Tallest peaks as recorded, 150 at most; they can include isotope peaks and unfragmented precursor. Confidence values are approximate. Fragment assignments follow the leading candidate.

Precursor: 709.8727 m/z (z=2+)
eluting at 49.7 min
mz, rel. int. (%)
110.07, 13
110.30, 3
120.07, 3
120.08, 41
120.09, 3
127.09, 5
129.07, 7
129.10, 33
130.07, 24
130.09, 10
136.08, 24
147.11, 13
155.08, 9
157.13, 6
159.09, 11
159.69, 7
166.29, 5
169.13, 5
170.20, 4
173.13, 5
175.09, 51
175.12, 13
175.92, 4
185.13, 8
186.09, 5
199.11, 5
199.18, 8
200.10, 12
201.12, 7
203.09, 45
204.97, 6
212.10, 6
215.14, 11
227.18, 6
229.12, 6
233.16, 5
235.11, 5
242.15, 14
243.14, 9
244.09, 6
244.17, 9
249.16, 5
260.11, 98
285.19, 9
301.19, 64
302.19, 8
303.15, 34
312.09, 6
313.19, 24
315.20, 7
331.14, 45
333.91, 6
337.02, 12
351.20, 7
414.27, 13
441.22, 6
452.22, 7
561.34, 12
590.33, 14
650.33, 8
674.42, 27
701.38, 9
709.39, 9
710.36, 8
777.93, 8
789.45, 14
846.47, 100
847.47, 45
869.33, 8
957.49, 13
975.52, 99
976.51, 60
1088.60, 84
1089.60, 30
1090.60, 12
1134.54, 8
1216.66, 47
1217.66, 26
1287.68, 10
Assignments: 147.11 -> y1 | 244.17 -> y2 | 301.19 -> y3 | 414.27 -> y4 | 561.34 -> y5 | 674.42 -> y6 | 789.45 -> y7 | 846.47 -> y8 | 975.52 -> y9 | 1088.60 -> y10 | 1216.66 -> y12 | 203.09 -> b2 | 260.11 -> b3 | 331.14 -> b4 | 129.10 -> y1-H2O | 130.09 -> y1-NH3 | 175.09 -> a2 | 303.15 -> a4 | 127.09 -> internal-GP-CO | 129.07 -> internal-AG | 155.08 -> internal-GP | 157.13 -> internal-AL-CO | 185.13 -> internal-AL | 200.10 -> internal-AGA | 201.12 -> internal-DI-CO | 215.14 -> internal-LE-CO | 229.12 -> internal-DI | 242.15 -> internal-GAL | 243.14 -> internal-LE | 313.19 -> internal-AGAL | 120.08 -> immonium F | 302.19 -> y3 iso1 | 847.47 -> y8 iso1 | 1089.60 -> y10 iso1 | 1090.60 -> y10 iso2 | 1217.66 -> y12 iso1
Top candidate: MAGALEGDIFIGPK [weak]; MAGALEGDLFIGPK [weak]
Neutral mass: 1417.731 Da

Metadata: In terms of species, the sample is from Homo sapiens. Fragmentation method: HCD.